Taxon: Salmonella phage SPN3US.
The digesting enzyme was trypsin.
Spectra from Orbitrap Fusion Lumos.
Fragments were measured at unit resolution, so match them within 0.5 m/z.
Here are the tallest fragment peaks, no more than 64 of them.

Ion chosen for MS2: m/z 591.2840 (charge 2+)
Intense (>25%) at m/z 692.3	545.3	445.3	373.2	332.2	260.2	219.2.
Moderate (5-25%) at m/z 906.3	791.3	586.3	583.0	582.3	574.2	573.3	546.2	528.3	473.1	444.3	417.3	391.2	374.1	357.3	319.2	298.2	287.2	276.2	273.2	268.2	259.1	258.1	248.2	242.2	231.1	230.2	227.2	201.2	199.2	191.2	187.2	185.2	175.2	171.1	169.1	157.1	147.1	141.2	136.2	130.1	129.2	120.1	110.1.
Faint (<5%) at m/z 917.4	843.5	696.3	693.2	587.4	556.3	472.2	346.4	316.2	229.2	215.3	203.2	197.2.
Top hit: QFDVFPEGSR [confident]
Modifications: none
Calculated mass: 1180.5513 Da
Mass error: +1.8 ppm
Explained intensity: 32%
Bonds covered: 6 of 9
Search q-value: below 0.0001
Species: Salmonella phage
Measured neutral mass: 1180.553 Da
Order not fixed by the main ion series: Q1-F2, P6-E7, G8-S9
Peak identities: y5 (545.3) | b3-H2O (373.2) | y6 (692.3) | y8 (906.3) | precursor-H2O++ (582.3) | Imm-F (120.1) | a2 (248.2) | y7 (791.3) | y1 (175.2) | b2-NH3 (259.1) | y3 (319.2) | b3 (391.2) | b2-H2O (258.1) | b4-NH3 (473.1) | y5++ (273.2) | y5-NH3 (528.3) | y5 isotope (546.2) | b2 (276.2) | y1-H2O (157.1) | b4-H2O (472.2) | y6 isotope (693.2)